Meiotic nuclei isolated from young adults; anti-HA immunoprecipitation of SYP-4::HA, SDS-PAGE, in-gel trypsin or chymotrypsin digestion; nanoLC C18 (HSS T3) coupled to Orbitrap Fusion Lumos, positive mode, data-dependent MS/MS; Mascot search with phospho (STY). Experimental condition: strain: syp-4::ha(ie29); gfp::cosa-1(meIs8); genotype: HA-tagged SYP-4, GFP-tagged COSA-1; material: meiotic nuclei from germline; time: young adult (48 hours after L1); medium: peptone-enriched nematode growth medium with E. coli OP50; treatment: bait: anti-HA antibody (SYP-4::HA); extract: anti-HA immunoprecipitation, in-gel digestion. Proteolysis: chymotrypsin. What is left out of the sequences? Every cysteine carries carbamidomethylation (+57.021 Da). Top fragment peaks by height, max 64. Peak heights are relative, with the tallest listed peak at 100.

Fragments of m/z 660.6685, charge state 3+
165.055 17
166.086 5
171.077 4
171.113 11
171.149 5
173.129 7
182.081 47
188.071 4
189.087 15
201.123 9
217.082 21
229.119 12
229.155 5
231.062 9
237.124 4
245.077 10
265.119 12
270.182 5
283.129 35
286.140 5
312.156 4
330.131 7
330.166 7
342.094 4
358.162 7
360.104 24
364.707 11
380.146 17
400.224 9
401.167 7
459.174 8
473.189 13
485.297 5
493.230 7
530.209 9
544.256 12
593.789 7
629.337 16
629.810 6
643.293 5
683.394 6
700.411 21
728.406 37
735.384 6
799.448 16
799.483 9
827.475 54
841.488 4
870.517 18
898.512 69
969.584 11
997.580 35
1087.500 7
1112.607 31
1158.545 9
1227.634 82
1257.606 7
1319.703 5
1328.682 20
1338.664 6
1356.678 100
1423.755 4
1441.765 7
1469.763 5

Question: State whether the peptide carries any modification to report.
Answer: No modifications to list.

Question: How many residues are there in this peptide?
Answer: 17 amino acid residues.

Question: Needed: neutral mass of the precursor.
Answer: A neutral mass of 1978.984 Da follows from (m/z − 1.00728) × 3.

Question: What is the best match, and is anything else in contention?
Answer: RKNTEVVAVDDEILDTY
Reliability: very strong, 99%

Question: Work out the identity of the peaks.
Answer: 171.113 int(VA), 182.081 y1+, 189.087 int(DT-CO), 201.123 int(EV-CO), 217.082 int(DT), 229.119 int(EV), 231.062 int(DD), 245.077 int(DE), 265.119 y2-H2O+, 270.182 int(VVA), 283.129 y2+, 286.140 int(AVD), 312.156 int(TEV-H2O), 330.131 int(VDD), 330.166 int(TEV), 342.094 int(DDE-H2O), 358.162 int(DEI), 360.104 int(DDE), 364.707 b6++, 380.146 y3-H2O+, 401.167 int(AVDD), 459.174 int(VDDE), 473.189 int(DDEI), 493.230 y4-H2O+, 629.337 b5+, 700.411 a6+, 728.406 b6+, 735.384 b13++, 799.483 a7+, 827.475 b7+, 870.517 a8+, 898.512 b8+, 969.584 a9+, 997.580 b9+, 1112.607 b10+, 1227.634 b11+, 1328.682 a12+, 1338.664 b12-H2O+, 1356.678 b12+, 1441.765 a13+, 1469.763 b13+

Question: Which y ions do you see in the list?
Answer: y1 and y2.

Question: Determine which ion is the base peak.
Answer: At m/z 1356.678 the ion is b12+, which denotes the first 12 residues (RKNTEVVAVDDE), charge 1+.

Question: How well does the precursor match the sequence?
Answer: The calculated value is m/z 660.6689, and the resulting error is -0.5 ppm.